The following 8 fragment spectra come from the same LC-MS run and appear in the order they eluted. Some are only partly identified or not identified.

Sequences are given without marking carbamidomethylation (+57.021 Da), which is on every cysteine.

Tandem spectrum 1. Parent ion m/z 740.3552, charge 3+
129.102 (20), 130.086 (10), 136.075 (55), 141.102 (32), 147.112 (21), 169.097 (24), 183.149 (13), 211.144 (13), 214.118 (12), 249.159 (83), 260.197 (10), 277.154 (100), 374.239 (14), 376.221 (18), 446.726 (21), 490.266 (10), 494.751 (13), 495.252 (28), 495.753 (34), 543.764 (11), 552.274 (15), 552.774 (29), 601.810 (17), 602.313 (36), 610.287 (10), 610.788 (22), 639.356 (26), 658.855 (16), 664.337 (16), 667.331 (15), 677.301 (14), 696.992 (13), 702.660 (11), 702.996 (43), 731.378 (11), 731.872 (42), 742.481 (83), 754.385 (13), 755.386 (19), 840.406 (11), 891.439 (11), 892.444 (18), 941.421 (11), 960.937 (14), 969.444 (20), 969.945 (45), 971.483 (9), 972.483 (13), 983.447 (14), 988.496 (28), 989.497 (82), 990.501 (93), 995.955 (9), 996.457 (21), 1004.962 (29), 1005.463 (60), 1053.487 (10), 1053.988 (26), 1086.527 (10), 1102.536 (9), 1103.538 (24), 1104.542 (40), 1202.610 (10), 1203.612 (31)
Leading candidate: none found

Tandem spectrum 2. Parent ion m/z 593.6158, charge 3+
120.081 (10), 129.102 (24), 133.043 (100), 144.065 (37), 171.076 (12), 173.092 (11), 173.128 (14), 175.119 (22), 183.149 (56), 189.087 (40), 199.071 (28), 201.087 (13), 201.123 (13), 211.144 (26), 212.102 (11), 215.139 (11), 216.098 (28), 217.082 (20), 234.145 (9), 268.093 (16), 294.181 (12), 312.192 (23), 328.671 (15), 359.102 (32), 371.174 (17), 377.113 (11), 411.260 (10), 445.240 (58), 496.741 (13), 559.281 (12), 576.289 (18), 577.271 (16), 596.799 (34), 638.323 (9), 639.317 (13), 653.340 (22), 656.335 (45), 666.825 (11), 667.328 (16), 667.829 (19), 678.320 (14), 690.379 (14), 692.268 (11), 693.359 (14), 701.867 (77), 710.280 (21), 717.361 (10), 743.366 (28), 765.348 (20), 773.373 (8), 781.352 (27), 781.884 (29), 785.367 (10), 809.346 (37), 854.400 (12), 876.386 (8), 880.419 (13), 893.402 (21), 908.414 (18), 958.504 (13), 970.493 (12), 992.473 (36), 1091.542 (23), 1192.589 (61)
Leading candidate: not identified

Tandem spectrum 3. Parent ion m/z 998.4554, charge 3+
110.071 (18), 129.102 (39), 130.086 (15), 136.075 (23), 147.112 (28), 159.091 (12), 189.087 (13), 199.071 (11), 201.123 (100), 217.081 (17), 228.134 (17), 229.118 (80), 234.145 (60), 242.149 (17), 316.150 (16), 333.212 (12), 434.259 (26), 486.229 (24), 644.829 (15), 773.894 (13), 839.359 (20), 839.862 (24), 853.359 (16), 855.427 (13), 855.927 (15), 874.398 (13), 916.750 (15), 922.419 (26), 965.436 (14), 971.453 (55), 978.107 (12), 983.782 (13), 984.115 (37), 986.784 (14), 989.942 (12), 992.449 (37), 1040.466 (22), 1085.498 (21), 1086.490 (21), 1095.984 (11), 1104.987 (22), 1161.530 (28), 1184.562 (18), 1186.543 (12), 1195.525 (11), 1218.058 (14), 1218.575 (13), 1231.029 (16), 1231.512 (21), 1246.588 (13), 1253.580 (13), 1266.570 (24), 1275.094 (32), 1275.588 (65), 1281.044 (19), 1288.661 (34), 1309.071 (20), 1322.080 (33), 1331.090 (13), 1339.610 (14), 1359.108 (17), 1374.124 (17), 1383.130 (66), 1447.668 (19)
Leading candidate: not identified

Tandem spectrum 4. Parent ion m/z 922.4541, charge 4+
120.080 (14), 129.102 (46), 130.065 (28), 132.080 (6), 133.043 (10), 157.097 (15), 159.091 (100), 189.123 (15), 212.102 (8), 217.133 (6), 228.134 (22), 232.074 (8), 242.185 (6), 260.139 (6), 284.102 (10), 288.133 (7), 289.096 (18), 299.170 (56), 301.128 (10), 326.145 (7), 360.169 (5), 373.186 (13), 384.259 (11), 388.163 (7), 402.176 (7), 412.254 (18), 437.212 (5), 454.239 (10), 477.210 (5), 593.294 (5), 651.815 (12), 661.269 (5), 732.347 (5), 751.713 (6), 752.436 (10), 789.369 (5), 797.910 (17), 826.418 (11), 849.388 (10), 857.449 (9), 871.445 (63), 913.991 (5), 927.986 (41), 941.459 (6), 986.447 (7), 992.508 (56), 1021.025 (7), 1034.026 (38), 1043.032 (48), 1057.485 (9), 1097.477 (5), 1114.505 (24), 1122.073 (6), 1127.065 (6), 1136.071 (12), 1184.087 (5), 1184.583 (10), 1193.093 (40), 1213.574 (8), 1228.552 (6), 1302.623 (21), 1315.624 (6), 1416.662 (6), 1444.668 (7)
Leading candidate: LNALKPDNRIESEGGFIETWNPNNKPFQCAGVA
Estimated confidence: 0.90
Share of listed intensity explained: 79%
Residues the ladder does not order: L1-N2, K5-G15, P22-K25, P26-Q28, C29-G31, V32-A33
Identified fragments:
120.080 14 Imm-F
129.102 46 int(GV-CO)
130.065 28 ?
132.080 6 ?
133.043 10 Imm-C(cam)
157.097 15 int(GV)
159.091 100 Imm-W
189.123 15 y2
212.102 8 int(NP)
217.133 6 ?
228.134 22 b2
232.074 8 int(CA)
242.185 6 int(LK)
260.139 6 int(TW-CO)
284.102 10 ?
288.133 7 int(TW)
289.096 18 int(QC)
299.170 56 b3
301.128 10 int(WN)
326.145 7 int(NPN)
360.169 5 ?
373.186 13 int(PFQ)
384.259 11 a4
388.163 7 int(CAGV)
402.176 7 int(TWN)
412.254 18 b4
437.212 5 ?
454.239 10 int(PNNK)
477.210 5 y5
593.294 5 ?
651.815 12 y12 2+
661.269 5 ?
732.347 5 ?
751.713 6 ?
752.436 10 ?
789.369 5 ?
797.910 17 b15 2+
826.418 11 ?
849.388 10 y8
857.449 9 ?
871.445 63 b16 2+
913.991 5 ?
927.986 41 b17 2+
941.459 6 ?
986.447 7 ?
992.508 56 b18 2+
1021.025 7 ?
1034.026 38 b19-H2O 2+
1043.032 48 b19 2+
1057.485 9 ?
1097.477 5 ?
1114.505 24 ?
1122.073 6 ?
1127.065 6 b20-H2O 2+
1136.071 12 b20 2+
1184.087 5 b21-H2O 2+
1184.583 10 b21-NH3 2+
1193.093 40 b21 2+
1213.574 8 ?
1228.552 6 ?
1302.623 21 y12
1315.624 6 ?
1416.662 6 y13
1444.668 7 ?

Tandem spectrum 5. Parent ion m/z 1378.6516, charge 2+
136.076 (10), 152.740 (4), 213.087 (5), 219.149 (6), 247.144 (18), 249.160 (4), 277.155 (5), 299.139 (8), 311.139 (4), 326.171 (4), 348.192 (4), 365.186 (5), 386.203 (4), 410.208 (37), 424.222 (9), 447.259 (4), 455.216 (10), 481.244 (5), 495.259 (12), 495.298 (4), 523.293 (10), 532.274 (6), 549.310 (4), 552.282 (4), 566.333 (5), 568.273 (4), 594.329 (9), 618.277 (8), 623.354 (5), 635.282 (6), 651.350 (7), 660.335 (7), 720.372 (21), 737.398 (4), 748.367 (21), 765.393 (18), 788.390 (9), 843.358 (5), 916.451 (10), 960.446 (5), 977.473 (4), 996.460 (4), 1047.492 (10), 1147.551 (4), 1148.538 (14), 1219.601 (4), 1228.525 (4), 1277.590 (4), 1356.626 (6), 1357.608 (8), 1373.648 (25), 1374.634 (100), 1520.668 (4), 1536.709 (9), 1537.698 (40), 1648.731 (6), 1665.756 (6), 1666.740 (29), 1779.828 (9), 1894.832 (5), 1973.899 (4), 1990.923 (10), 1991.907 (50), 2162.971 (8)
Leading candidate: VFYLAGNPDIEYPETMQQQQQQ(+0.98)K
Estimated confidence: 0.35
Other candidates: VFYLAGNPDIEYPETMQQQQQ(+0.98)QK - 0.35; VFYLAGNPDIEYPETMQQQQ(+0.98)QQK - 0.30
Identified fragments for the first candidate:
136.076 10 Imm-Y
152.740 4 ?
213.087 5 int(PD)
219.149 6 a2
247.144 18 b2
249.160 4 int(YL-CO)
277.155 5 int(YL)
299.139 8 ?
311.139 4 int(FY)
326.171 4 int(PDI)
348.192 4 int(YLA)
365.186 5 ?
386.203 4 y3-H2O
410.208 37 b3
424.222 9 int(FYL)
447.259 4 ?
455.216 10 int(PDIE)
481.244 5 ?
495.259 12 int(FYLA)
495.298 4 a4
523.293 10 b4
532.274 6 y4
549.310 4 ?
552.282 4 ?
566.333 5 a5
568.273 4 ?
594.329 9 b5
618.277 8 int(PDIEY)
623.354 5 a6
635.282 6 ?
651.350 7 b6
660.335 7 y5
720.372 21 ?
737.398 4 a7
748.367 21 b7-NH3
765.393 18 b7
788.390 9 y6
843.358 5 ?
916.451 10 y7
960.446 5 b9-NH3
977.473 4 b9
996.460 4 y16 2+
1047.492 10 y8
1147.551 4 ?
1148.538 14 y9
1219.601 4 b11
1228.525 4 ?
1277.590 4 y10
1356.626 6 y11-H2O
1357.608 8 y11-NH3
1373.648 25 ?
1374.634 100 y11
1520.668 4 y12-NH3
1536.709 9 ?
1537.698 40 y12
1648.731 6 y13-H2O
1665.756 6 ?
1666.740 29 y13
1779.828 9 y14
1894.832 5 ?
1973.899 4 y16-H2O
1990.923 10 ?
1991.907 50 y16
2162.971 8 y18

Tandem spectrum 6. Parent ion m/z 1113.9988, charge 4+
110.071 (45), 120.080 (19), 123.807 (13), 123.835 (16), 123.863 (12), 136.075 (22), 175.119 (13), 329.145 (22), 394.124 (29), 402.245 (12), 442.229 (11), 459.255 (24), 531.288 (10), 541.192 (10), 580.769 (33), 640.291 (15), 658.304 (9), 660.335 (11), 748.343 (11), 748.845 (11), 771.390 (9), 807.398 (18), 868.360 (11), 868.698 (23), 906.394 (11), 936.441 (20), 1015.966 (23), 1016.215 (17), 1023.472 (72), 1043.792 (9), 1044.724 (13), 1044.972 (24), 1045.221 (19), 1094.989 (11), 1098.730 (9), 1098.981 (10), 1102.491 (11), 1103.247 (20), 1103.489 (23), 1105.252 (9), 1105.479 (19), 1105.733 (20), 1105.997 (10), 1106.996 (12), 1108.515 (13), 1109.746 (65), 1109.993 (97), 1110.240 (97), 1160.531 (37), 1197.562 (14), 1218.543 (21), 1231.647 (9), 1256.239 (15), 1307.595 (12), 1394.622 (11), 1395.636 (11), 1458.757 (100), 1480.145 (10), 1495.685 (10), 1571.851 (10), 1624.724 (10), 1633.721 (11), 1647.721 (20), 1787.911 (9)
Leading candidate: no reliable match

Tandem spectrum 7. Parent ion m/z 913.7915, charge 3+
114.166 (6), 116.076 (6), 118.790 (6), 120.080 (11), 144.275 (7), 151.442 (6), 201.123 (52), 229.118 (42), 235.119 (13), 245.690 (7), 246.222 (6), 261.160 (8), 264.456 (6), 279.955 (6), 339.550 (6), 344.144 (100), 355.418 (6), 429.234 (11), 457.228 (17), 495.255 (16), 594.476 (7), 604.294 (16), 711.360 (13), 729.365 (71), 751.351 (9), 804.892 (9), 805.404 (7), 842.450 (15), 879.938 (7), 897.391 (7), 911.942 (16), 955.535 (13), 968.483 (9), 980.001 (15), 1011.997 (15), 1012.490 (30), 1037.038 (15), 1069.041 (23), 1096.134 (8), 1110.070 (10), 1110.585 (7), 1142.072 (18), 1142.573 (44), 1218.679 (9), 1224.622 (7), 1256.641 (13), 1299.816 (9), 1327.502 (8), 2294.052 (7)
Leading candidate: DLDIFLSIVDM(+15.99)NEGALLLPHFNSK, carrying a sodium ion in place of a proton (+21.982 Da) at an undetermined site
Estimated confidence: 0.90
Identified fragments:
114.166 6 ?
116.076 6 ?
118.790 6 ?
120.080 11 Imm-F
144.275 7 ?
151.442 6 ?
201.123 52 a2
229.118 42 b2
235.119 13 int(PH)
245.690 7 ?
246.222 6 ?
261.160 8 int(IF)
264.456 6 ?
279.955 6 ?
339.550 6 ?
344.144 100 b3
355.418 6 ?
429.234 11 a4
457.228 17 b4
495.255 16 y4
594.476 7 ?
604.294 16 b5
711.360 13 y6-H2O
729.365 71 y6
751.351 9 ?
804.892 9 y14 2+
805.404 7 ?
842.450 15 y7
879.938 7 y16-CH4SO 2+
897.391 7 ?
911.942 16 y16 2+
955.535 13 y8
968.483 9 y17 2+
980.001 15 y18-CH4SO 2+
1011.997 15 y18 2+
1012.490 30 ?
1037.038 15 ?
1069.041 23 ?
1096.134 8 ?
1110.070 10 y20-CH4SO 2+
1110.585 7 ?
1142.072 18 y20 2+
1142.573 44 y20 2+ iso1
1218.679 9 ?
1224.622 7 ?
1256.641 13 ?
1299.816 9 ?
1327.502 8 ?
2294.052 7 ?

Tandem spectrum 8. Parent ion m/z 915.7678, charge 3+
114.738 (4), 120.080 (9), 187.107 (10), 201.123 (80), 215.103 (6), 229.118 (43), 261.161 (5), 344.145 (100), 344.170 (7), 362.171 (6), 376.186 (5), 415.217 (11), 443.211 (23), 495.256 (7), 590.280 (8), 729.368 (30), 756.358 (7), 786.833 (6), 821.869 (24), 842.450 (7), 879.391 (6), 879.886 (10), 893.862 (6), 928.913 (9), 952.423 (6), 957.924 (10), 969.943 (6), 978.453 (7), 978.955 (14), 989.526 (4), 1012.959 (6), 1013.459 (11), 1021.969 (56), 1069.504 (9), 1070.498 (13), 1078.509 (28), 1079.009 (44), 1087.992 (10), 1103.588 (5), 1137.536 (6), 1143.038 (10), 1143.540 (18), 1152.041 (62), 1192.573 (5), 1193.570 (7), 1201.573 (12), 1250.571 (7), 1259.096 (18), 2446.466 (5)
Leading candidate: DLDVFLSVVDMNEGALFLPHFNSK with a calcium ion in place of two protons (+37.947 Da); the site is not settled
Estimated confidence: 0.90
Identified fragments:
114.738 4 ?
120.080 9 Imm-F
187.107 10 int(SV)
201.123 80 a2
215.103 6 int(DV)
229.118 43 b2
261.161 5 int(FL)
344.145 100 b3
344.170 7 ?
362.171 6 int(DVF)
376.186 5 ?
415.217 11 a4
443.211 23 b4
495.256 7 y4
590.280 8 b5
729.368 30 y6
756.358 7 y13 2+
786.833 6 ?
821.869 24 y14 2+
842.450 7 y7
879.391 6 y15 2+
879.886 10 y15 2+ iso1
893.862 6 ?
928.913 9 y16 2+
952.423 6 ?
957.924 10 ?
969.943 6 y17-NH3 2+
978.453 7 y17 2+
978.955 14 y17 2+ iso1
989.526 4 y8
1012.959 6 y18-H2O 2+
1013.459 11 y18-NH3 2+
1021.969 56 y18 2+
1069.504 9 y19-H2O 2+
1070.498 13 ?
1078.509 28 y19 2+
1079.009 44 y19 2+ iso1
1087.992 10 ?
1103.588 5 ?
1137.536 6 ?
1143.038 10 y20-H2O 2+
1143.540 18 y20-NH3 2+
1152.041 62 y20 2+
1192.573 5 y21-H2O 2+
1193.570 7 ?
1201.573 12 y21 2+
1250.571 7 y22-NH3 2+
1259.096 18 y22 2+
2446.466 5 ?

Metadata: Sample conditions: organism: Glycine max; material: soybean protein isolate; extract: alkaline extraction, acid precipitation, soluble at pH 7.2, ultrafiltration 3 kDa. The protease here was trypsin. Instrument: Orbitrap Exploris 480, HCD.